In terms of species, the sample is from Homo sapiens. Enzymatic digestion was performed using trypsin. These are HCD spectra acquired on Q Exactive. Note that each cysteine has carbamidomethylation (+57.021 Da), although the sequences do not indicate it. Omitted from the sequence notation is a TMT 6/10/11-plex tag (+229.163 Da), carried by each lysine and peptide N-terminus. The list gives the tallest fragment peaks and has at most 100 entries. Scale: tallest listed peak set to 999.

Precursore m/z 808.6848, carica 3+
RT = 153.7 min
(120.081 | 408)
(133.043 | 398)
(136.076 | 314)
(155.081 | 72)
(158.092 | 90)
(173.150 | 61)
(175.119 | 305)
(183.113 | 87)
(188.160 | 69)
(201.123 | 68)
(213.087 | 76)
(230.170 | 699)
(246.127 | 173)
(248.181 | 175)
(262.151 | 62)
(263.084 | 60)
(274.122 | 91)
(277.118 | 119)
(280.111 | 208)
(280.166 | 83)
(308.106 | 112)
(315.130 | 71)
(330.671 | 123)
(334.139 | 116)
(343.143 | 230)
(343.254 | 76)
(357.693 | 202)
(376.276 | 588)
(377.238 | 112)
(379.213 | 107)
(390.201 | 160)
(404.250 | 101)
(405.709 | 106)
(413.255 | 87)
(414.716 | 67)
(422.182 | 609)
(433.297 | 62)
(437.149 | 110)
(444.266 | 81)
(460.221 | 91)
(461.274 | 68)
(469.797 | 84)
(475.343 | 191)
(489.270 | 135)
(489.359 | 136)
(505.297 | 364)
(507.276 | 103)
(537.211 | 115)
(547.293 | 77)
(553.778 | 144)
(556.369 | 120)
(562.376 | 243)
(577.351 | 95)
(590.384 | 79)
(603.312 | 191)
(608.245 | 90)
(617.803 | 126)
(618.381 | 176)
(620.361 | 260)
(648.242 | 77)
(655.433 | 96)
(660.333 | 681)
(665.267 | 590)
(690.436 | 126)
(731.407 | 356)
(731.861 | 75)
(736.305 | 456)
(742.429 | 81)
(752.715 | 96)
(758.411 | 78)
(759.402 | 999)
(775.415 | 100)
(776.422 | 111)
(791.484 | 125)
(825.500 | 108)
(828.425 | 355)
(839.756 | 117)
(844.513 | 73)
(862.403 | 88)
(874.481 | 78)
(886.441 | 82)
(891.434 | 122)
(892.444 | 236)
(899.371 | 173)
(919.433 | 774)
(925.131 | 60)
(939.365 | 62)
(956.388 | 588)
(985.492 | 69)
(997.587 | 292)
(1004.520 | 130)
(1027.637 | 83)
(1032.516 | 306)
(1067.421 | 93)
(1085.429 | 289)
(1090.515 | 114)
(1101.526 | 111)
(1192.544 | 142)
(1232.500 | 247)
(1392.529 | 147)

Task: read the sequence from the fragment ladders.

Converting the precursor at m/z 808.6848 (3+) to neutral mass gives 2423.033 Da.

y series, C-terminal end first, starting from the mass of water plus a proton (19.018):
y1 175.119: +156.101 = R
y2 262.151: +87.032 = S
y3 422.182: +160.031 = C(+57.02)
y4 537.211: +115.029 = D
y5 608.245: +71.034 = A
y6 665.267: +57.022 = G
y7 736.305: +71.038 = A
y8 899.371: +163.066 = Y
y9 956.388: +57.017 = G
y10 1085.429: +129.041 = E
y11 1232.500: +147.071 = F
y12 1392.529: +160.029 = C(+57.02)
Subtracting the last y ion from MH+: 1031.51 = an unresolved gap

From the N-terminus, the b series, with one proton (1.007) as its origin:
b1 390.201: +389.194 = C(+57.02) with the terminal +229.16
b2 489.270: +99.069 = V
b3 603.312: +114.042 = N
b4 660.333: +57.021 = G
b5 759.402: +99.069 = V
b6 919.433: +160.031 = C(+57.02)
b7 1032.516: +113.083 = L/I
b8 1192.544: +160.028 = C(+57.02)

The matched peptide is CVNGVCICFEGYAGADCSR, calculated mass 2423.033 Da. The mass differences alone cannot distinguish L from I.

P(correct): 99%
Assigned peaks:
ion	m/z
Imm-F	120.08
Imm-C(cam)	133.04
Imm-Y	136.08
y1-NH3	158.09
y1	175.12
intact tag	230.17
internal CI-CO	246.13
y2	262.15
internal CI	274.12
internal FE	277.12
internal CF-CO	280.11
internal CF	308.11
internal AGAD	315.13
internal FEG	334.14
b1	390.20
y3	422.18
internal CFE	437.15
a2	461.27
b2	489.27
y4	537.21
b3	603.31
y5	608.25
y6-NH3	648.24
b4	660.33
y6	665.27
a5	731.41
y7	736.31
b5	759.40
a6	891.43
y8	899.37
b6	919.43
y9-NH3	939.37
y9	956.39
a7	1004.52
b7	1032.52
y10-H2O	1067.42
y10	1085.43
b8	1192.54
y11	1232.50
y12	1392.53